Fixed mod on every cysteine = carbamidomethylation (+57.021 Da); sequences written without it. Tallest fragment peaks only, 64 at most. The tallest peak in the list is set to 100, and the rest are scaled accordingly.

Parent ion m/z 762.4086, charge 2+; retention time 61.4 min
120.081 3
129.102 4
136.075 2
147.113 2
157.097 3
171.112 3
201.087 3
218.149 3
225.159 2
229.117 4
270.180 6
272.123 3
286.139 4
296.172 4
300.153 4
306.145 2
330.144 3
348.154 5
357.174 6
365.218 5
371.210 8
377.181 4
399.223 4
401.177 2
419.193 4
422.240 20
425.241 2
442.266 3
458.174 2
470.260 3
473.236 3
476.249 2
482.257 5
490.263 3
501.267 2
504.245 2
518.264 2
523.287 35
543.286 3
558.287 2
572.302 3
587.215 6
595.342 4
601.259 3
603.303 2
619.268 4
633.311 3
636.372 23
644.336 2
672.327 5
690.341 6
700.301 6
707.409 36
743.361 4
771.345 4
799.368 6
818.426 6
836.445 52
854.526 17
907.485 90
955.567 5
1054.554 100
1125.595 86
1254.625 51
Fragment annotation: 1054.554 (y10), 907.485 (y9), 1125.595 (y11), 836.445 (y8), 1254.625 (y12), 707.409 (y7), 523.287 (y5), 636.372 (y6), 422.240 (y4), 270.180 (b3), 357.174 (internal-GVEA), 348.154 (internal-EAF), 365.218 (y3), 129.102 (y1-H2O), 419.193 (internal-EAFA), 286.139 (internal-GVE), 300.153 (internal-VEA), 399.223 (b4), 229.117 (internal-VE), 377.181 (internal-TGFA), 157.097 (internal-GV), 120.081 (imm(F)), 171.112 (b2), 218.149 (y2), 470.260 (b5), 201.087 (internal-EA), 272.123 (internal-AEA), 442.266 (a5), 330.144 (internal-EAF-H2O), 147.113 (y1), 306.145 (internal-TGF)
Shortlist:
- LGVEAFAEALTGFAK, 99%
Modified residues: none; Elemental formula: C71H110N16O21; Calculated monoisotopic mass: 1522.8031 Da; Mass error: -0.3 ppm; Matched intensity: 81%; Backbone bonds with an ion: 13 of 14; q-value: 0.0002; Source protein: T-complex protein 1 subunit zeta (PPAR00522_LOCUS15288, A0A7S0VF85); Residues: 438-452; Observed mass: 1522.803 Da; Order taken from the database: L1-G2

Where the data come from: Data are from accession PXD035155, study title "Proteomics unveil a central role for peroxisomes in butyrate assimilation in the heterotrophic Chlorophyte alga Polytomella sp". The sample analysed here came from Polytomella sp. SAG 198.80. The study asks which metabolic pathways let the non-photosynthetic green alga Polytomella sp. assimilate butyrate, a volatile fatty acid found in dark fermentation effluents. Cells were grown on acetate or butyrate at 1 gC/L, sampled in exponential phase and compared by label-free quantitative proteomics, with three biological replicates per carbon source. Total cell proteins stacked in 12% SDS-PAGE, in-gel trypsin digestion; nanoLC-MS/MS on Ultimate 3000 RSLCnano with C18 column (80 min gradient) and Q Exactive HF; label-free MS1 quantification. Recorded for this sample: strain: SAG 198.80; material: cells; medium: HBP medium with butyrate (1 gC/L); time: exponential growth phase. enzyme=trypsin. These spectra were measured on Q Exactive HF.